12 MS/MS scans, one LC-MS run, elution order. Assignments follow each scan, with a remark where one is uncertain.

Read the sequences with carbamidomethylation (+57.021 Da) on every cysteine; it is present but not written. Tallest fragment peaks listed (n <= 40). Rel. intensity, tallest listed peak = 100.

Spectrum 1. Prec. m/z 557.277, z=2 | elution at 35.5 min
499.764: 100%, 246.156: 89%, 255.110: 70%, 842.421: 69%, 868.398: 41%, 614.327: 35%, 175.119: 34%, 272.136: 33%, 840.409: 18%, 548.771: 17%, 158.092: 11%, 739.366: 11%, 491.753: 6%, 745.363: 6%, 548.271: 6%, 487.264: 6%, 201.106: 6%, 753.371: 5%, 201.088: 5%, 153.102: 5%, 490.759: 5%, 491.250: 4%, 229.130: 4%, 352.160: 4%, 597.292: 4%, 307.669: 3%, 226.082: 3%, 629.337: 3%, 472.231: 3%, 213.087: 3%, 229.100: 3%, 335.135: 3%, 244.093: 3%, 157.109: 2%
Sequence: DRPMPAAEAR
Match probability: 99%
Chemical formula: C45H76N16O15S | Explained intensity: 91% | Protein's organism: Ruegeria pomeroyi
Annotated peaks: 157.109: y1-H2O, 158.092: y1-NH3, 175.119: y1, 201.088: internal AE, 201.106: internal PM-CO, 229.100: internal PM, 229.130: y2-NH3, 246.156: y2, 255.110: b2-NH3, 272.136: b2, 307.669: y6^2, 352.160: b3-NH3, 490.759: y9-H2O^2, 491.250: y9-NH3^2, 499.764: y9^2, 548.271: prec-H2O^2, 548.771: prec-NH3^2, 614.327: y6, 745.363: y7, 840.409: a8, 842.421: y8, 868.398: b8

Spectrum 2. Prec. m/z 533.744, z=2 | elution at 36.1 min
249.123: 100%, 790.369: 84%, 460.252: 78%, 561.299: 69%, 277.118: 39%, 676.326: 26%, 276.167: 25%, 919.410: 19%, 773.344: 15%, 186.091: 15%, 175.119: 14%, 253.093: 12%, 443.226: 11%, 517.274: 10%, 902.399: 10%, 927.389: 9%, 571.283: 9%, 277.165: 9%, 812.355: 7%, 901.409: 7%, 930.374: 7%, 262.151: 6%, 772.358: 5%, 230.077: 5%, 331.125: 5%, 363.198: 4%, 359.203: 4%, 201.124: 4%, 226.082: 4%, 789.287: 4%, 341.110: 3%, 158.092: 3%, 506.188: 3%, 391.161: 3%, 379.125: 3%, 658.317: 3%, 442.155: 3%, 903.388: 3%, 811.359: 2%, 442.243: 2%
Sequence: FENDTPTSR
Match probability: 99%
Chemical formula: C44H67N13O18 | Explained intensity: 78% | Protein's organism: Ruegeria pomeroyi
Annotated peaks: 158.092: y1-NH3, 175.119: y1, 230.077: internal ND, 249.123: a2, 262.151: y2, 277.118: b2, 331.125: internal NDT, 363.198: y3, 391.161: b3, 442.243: y4-H2O, 443.226: y4-NH3, 460.252: y4, 506.188: b4, 561.299: y5, 658.317: y6-H2O, 676.326: y6, 772.358: y7-H2O, 773.344: y7-NH3, 790.369: y7, 901.409: y8-H2O, 919.410: y8

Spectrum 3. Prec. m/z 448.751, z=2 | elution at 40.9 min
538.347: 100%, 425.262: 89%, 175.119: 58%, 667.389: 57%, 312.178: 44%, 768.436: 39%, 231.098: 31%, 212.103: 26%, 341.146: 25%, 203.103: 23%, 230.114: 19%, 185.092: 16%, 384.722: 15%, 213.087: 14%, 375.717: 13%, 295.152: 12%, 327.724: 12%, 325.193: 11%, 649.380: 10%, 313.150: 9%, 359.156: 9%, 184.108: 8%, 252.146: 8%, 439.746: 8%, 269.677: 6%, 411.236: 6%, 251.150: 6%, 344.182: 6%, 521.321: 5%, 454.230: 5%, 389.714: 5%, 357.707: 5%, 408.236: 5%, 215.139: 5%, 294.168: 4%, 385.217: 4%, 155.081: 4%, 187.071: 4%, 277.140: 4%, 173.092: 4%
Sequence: GATEIIHR
Match probability: 99%
Chemical formula: C38H65N13O12 | Explained intensity: 89% | Protein's organism: Ruegeria pomeroyi
Annotated peaks: 155.081: internal AT-H2O, 173.092: internal AT, 175.119: y1, 203.103: internal TE-CO, 212.103: b3-H2O, 213.087: internal TE-H2O, 230.114: b3, 231.098: internal TE, 251.150: internal IH, 269.677: y4^2, 294.168: y2-H2O, 295.152: y2-NH3, 312.178: y2, 325.193: y5-H2O^2, 341.146: b4-H2O, 344.182: internal TEI, 359.156: b4, 375.717: y6-H2O^2, 384.722: y6^2, 408.236: y3-NH3, 411.236: y7-H2O^2, 425.262: y3, 439.746: prec-H2O^2, 454.230: b5-H2O, 521.321: y4-NH3, 538.347: y4, 649.380: y5-H2O, 667.389: y5, 768.436: y6

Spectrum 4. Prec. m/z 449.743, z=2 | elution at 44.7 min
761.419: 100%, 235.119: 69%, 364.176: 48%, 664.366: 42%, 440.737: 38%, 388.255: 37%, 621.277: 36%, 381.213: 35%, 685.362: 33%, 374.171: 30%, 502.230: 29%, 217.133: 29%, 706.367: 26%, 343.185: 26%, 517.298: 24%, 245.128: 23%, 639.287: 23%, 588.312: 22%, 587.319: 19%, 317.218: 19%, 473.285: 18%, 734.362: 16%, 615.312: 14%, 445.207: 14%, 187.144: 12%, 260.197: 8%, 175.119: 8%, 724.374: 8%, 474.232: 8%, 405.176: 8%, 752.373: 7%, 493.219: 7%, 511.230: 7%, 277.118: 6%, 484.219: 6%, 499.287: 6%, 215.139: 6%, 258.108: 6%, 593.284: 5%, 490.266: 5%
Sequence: HPFEAGIK
Match probability: 99%
Chemical formula: C42H63N11O11 | Explained intensity: 78% | Protein's organism: Ruegeria pomeroyi
Annotated peaks: 217.133: internal PF-CO, 235.119: b2, 245.128: internal PF, 258.108: internal EAG, 260.197: y2, 277.118: internal FE, 317.218: y3, 364.176: b3-H2O, 374.171: internal PFE, 381.213: y7^2, 388.255: y4, 405.176: internal FEAG, 440.737: prec-H2O^2, 445.207: internal PFEA, 493.219: b4-H2O, 499.287: y5-H2O, 502.230: internal PFEAG, 511.230: b4, 517.298: y5, 615.312: internal PFEAGI, 621.277: b6-H2O, 639.287: b6, 664.366: y6, 724.374: a7, 734.362: b7-H2O, 752.373: b7, 761.419: y7

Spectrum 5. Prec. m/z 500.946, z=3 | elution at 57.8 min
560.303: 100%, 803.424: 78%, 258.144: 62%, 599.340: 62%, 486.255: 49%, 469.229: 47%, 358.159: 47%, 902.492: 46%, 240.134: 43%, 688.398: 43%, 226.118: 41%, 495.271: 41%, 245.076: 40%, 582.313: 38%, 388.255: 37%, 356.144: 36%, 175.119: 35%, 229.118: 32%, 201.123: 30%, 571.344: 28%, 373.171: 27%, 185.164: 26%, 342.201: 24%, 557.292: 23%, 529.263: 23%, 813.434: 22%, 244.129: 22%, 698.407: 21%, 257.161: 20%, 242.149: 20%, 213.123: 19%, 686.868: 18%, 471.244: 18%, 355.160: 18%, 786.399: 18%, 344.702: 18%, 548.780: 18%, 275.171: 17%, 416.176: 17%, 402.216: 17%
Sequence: KEDLLVDKGDLQK
Match probability: 99%
Chemical formula: C65H113N17O23 | Explained intensity: 89% | Protein's organism: Ruegeria pomeroyi
Annotated peaks: 201.123: internal DL-CO, 229.118: internal DL, 240.134: b2-H2O, 242.149: internal LQ, 244.129: internal DK, 245.076: internal ED, 257.161: y2-H2O, 258.144: b2, 275.171: y2, 342.201: internal DLL, 344.702: y6^2, 355.160: b3-H2O, 356.144: b3-NH3, 358.159: internal EDL, 373.171: b3, 388.255: y3, 402.216: y7^2, 416.176: internal DKGD, 469.229: b4-NH3, 471.244: internal EDLL, 486.255: b4, 495.271: prec-NH3^3, 548.780: b10-NH3^2, 557.292: b10^2, 560.303: y5, 571.344: a5, 582.313: b5-NH3, 599.340: b5, 686.868: y12^2, 688.398: y6, 698.407: b6, 786.399: y7-NH3, 803.424: y7, 813.434: b7, 902.492: y8

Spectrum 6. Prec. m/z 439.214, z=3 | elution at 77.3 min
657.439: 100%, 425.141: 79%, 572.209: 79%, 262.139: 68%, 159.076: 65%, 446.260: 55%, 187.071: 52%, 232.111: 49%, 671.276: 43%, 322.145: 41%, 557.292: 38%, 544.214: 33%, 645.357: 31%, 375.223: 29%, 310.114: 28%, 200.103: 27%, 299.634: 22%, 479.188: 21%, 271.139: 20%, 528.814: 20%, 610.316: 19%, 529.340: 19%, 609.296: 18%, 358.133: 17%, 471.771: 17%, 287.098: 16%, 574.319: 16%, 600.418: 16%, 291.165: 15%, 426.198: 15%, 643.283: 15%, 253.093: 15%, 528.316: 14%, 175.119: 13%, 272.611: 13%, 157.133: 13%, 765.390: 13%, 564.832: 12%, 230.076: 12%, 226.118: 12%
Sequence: DGHDFVAQALDK
Match probability: 99%
Chemical formula: C57H86N16O20 | Explained intensity: 44% | Protein's organism: Ruegeria pomeroyi
Annotated peaks: 262.139: y2, 271.139: internal AQA, 310.114: b3, 375.223: y3, 425.141: b4, 446.260: y4, 544.214: a5, 557.292: y5-NH3, 572.209: b5, 574.319: y5, 643.283: a6, 645.357: y6, 671.276: b6

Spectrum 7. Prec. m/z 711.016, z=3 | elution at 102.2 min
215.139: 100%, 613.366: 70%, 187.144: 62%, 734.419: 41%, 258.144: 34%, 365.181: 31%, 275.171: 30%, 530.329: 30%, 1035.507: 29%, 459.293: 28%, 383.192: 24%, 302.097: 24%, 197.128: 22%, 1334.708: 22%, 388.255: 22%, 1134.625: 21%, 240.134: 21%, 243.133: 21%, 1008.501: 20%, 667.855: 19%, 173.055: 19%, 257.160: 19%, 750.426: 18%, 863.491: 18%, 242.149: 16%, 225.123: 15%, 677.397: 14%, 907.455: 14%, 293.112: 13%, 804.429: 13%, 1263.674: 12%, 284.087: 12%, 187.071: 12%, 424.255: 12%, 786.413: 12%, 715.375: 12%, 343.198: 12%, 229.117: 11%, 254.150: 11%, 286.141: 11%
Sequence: TLAGVYGAAYEGDEGFAAIQK
Match probability: 99%
Chemical formula: C96H143N23O32 | Explained intensity: 62% | Protein's organism: Ruegeria pomeroyi
Annotated peaks: 173.055: internal GD, 187.071: internal EG, 187.144: a2, 197.128: b2-H2O, 215.139: b2, 242.149: internal IQ, 257.160: y2-H2O, 258.144: y2-NH3, 275.171: y2, 284.087: internal EGD-H2O, 293.112: internal YE, 302.097: internal EGD, 343.198: b4, 388.255: y3, 424.255: b5-H2O, 459.293: y4, 530.329: y5, 677.397: y6, 715.375: b8-H2O, 734.419: y7, 786.413: b9-H2O, 804.429: b9, 1035.507: y10
Looks chimeric with: EIGTVEGIAEGDVLHPLQQK (3+, m/z 711.71): 243.133: b2, 613.366: y5, 750.426: y6, 1134.625: y10, 1263.674: y11, 1334.708: y12

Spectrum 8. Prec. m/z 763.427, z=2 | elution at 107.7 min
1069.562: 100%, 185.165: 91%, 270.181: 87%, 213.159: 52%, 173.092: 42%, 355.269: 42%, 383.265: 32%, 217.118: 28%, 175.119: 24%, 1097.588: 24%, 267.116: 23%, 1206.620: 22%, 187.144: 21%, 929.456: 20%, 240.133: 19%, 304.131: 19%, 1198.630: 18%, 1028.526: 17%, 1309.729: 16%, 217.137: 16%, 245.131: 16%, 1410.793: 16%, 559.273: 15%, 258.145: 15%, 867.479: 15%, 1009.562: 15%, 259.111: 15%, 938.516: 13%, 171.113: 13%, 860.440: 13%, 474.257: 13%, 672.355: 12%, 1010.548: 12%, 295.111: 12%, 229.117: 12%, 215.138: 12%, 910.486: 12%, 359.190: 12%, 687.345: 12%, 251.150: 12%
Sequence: LVGLVEQLAEKETP
Match probability: 90%
Chemical formula: C68H116N16O23 | Explained intensity: 40% | Protein's organism: Ruegeria pomeroyi
Annotated peaks: 185.165: a2, 213.159: b2, 217.118: y2, 270.181: b3, 355.269: a4, 359.190: internal KET, 383.265: b4, 474.257: y4, 1309.729: b12, 1410.793: b13

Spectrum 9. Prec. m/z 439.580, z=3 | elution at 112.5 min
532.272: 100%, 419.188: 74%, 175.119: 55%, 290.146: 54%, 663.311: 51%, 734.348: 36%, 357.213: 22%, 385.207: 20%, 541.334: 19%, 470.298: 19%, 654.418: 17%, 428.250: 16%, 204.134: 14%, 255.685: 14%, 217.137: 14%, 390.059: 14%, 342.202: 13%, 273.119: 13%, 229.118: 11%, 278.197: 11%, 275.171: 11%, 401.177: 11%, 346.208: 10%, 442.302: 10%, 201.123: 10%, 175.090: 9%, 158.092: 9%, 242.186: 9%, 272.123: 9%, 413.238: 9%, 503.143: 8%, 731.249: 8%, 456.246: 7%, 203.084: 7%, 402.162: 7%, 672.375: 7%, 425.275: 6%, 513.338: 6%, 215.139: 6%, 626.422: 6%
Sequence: LKDIIAMLEDR
Match probability: 50%
Lower-ranked matches: LKDIIAMIEDR (50%)
Annotated peaks (best match): 158.092: y1-NH3, 175.090: internal AM-CO, 175.119: y1, 201.123: internal DI-CO, 203.084: internal AM, 229.118: internal DI, 242.186: b2, 273.119: y2-NH3, 290.146: y2, 342.202: internal DII, 357.213: b3, 401.177: y3-H2O, 402.162: y3-NH3, 413.238: internal DIIA, 419.188: y3, 442.302: a4, 470.298: b4, 532.272: y4, 626.422: a6, 654.418: b6, 663.311: y5, 734.348: y6

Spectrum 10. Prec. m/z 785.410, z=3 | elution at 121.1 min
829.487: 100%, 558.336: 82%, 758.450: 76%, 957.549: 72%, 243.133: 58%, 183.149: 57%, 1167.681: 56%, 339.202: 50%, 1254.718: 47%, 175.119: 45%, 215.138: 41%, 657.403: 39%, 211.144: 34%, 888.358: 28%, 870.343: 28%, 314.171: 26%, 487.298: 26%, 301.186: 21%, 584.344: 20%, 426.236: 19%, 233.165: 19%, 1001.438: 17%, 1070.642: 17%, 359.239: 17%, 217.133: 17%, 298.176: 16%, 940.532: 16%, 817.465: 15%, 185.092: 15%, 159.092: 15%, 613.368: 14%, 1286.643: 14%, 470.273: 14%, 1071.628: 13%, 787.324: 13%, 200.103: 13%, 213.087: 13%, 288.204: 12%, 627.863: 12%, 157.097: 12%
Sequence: IEAADDGDTLVSPLQATVAQAIR
Match probability: 99%
Chemical formula: C100H168N28O37 | Explained intensity: 85% | Protein's organism: Ruegeria pomeroyi
Annotated peaks: 157.097: internal SP-CO, 175.119: y1, 183.149: internal PL-CO, 185.092: internal SP, 200.103: internal QA, 211.144: internal PL, 215.138: a2, 243.133: b2, 288.204: y2, 298.176: internal SPL, 314.171: b3, 339.202: internal PLQ, 359.239: y3, 426.236: internal SPLQ, 470.273: y4-NH3, 487.298: y4, 558.336: y5, 584.344: y11^2, 627.863: y12^2, 657.403: y6, 758.450: y7, 829.487: y8, 870.343: b9-H2O, 888.358: b9, 957.549: y9, 1001.438: b10, 1167.681: y11, 1254.718: y12

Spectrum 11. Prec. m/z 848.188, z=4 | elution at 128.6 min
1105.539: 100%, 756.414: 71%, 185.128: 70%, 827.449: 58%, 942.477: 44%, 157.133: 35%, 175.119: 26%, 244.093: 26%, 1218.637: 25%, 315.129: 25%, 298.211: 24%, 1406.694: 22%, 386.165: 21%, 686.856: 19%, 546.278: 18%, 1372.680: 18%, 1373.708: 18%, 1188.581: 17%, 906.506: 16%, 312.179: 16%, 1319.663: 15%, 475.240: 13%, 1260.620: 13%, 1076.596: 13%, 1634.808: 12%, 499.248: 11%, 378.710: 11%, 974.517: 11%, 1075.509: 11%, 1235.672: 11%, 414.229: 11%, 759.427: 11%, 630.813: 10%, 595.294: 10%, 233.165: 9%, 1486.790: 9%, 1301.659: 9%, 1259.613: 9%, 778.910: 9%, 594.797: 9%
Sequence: LALFCNVRPDSVIAAQDLSTIYDAPLAYHR
Match probability: 99%
Chemical formula: C152H237N41O45S | Explained intensity: 75% | Protein's organism: Ruegeria pomeroyi
Annotated peaks: 157.133: a2, 175.119: y1, 185.128: b2, 244.093: internal QD, 298.211: b3, 312.179: y2, 315.129: internal AQD, 378.710: y6^2, 386.165: internal AAQD, 414.229: y7^2, 475.240: y3, 546.278: y4, 686.856: b12^2, 756.414: y6, 778.910: b14^2, 827.449: y7, 942.477: y8, 974.517: b8, 1105.539: y9, 1301.659: y11-H2O, 1319.663: y11, 1406.694: y12, 1634.808: y14

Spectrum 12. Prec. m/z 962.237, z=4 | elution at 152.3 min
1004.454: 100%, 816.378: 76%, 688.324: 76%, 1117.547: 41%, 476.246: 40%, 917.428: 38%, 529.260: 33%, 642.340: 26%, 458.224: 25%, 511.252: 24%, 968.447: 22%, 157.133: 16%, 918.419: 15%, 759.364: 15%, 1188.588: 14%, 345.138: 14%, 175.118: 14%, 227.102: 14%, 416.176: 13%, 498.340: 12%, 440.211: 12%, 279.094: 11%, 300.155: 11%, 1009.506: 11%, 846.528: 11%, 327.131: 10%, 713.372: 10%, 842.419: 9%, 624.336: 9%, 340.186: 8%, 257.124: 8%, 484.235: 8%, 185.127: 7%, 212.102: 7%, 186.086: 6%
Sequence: ALDSAALAEQIAAVLTHPDAALQMANAALSTGAPDATER
Match probability: 90%
Chemical formula: C163H269N47O58S | Explained intensity: 81% | Protein's organism: Ruegeria pomeroyi
Annotated peaks: 157.133: a2, 175.118: y1, 185.127: b2, 186.086: internal AN, 257.124: internal ANA, 300.155: b3, 345.138: internal DSAA, 440.211: b5-H2O, 458.224: b5, 476.246: y4, 511.252: b6-H2O, 529.260: b6, 624.336: b7-H2O, 642.340: b7, 688.324: y6, 713.372: b8, 759.364: y7, 816.378: y8, 842.419: b9, 917.428: y9, 1004.454: y10, 1117.547: y11, 1188.588: y12

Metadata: Species listed for the study: Alteromonas macleodii and Ruegeria pomeroyi DSS-3. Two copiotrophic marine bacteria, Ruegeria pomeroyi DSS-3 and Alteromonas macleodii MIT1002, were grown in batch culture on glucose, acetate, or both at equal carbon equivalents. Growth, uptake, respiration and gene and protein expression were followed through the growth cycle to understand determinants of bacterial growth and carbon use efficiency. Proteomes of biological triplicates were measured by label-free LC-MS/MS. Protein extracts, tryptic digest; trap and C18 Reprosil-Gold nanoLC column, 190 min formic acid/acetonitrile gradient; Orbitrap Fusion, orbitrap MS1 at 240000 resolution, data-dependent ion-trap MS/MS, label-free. Conditions of this sample: strain: DSS-3; material: cells; medium: acetate. Cleaved with trypsin. Instrument used: Orbitrap Fusion.